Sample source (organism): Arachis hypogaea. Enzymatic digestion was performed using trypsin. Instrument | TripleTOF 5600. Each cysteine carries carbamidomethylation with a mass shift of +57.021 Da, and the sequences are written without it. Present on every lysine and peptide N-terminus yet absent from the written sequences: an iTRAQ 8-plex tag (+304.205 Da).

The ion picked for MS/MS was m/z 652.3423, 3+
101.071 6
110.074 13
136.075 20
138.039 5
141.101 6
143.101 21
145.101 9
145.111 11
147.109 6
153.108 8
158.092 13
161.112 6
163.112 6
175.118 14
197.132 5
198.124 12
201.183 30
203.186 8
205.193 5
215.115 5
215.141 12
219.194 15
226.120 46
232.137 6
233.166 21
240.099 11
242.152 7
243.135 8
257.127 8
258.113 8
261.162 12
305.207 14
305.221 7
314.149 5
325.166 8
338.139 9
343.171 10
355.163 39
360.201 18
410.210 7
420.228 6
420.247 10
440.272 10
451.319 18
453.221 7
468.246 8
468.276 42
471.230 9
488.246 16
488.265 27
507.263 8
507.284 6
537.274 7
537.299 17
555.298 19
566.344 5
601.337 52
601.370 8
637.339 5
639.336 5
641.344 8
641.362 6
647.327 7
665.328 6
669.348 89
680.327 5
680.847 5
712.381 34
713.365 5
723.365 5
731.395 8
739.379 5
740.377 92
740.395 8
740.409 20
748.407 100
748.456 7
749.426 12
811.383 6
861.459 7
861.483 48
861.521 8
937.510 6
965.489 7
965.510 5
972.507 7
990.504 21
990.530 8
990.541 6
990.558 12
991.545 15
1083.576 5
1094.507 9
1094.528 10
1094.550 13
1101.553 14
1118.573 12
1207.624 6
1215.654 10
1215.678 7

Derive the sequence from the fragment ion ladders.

The precursor m/z of 652.3423 at charge 3+ translates to a neutral mass of 1954.005 Da.

y ladder, starting at 19.018 for water plus a proton, read from the C-terminus:
y1 175.118: +156.100 = R
y2 232.137: +57.019 = G
y3 360.201: +128.064 = Q
y4 488.265: +128.064 = Q
y5 601.337: +113.072 = L/I
y6 748.407: +147.070 = F
y7 861.483: +113.076 = L/I
y8 990.541: +129.058 = E
y10 1215.654: +225.113 = a gap that fits P + Q (order open)
How far from the last y ion to MH+? 739.36 = a gap of unknown composition

Start at 1.007 (a proton) and follow the b series from the N-terminus:
b1 468.276: +467.269 = Y with the terminal +304.21
b2 555.298: +87.022 = S
b3 669.348: +114.050 = N
b4 740.395: +71.047 = A
b6 965.489: +225.094 = a gap that fits P + Q (order open)
b7 1094.550: +129.061 = E
b8 1207.624: +113.074 = L/I

Sequence with mass gaps: YSNA[225.094 Da]ELFLQQGR. L is written for L/I.

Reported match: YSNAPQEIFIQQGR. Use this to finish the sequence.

- PQ: calculated 225.111, observed 225.094
Its calculated mass is 1954.022 Da, and the precursor gives 1954.005.

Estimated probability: 99%
Fragment assignments: {"175.118": "y1", "232.137": "y2", "360.201": "y3", "488.265": "y4", "601.337": "y5", "748.407": "y6", "861.483": "y7", "990.541": "y8", "1118.573": "y9", "1215.654": "y10", "468.276": "b1", "555.298": "b2", "669.348": "b3", "740.395": "b4", "965.489": "b6", "1094.550": "b7", "1207.624": "b8", "158.092": "y1-NH3", "215.115": "y2-NH3", "343.171": "y3-NH3", "471.230": "y4-NH3", "731.395": "y6-NH3", "972.507": "y8-H2O", "1101.553": "y9-NH3", "537.299": "b2-H2O", "723.365": "b4-NH3", "440.272": "a1", "641.362": "a3", "215.141": "int EI-CO", "243.135": "int EI", "468.246": "int PQEI", "101.071": "Q immonium", "136.075": "Y immonium"}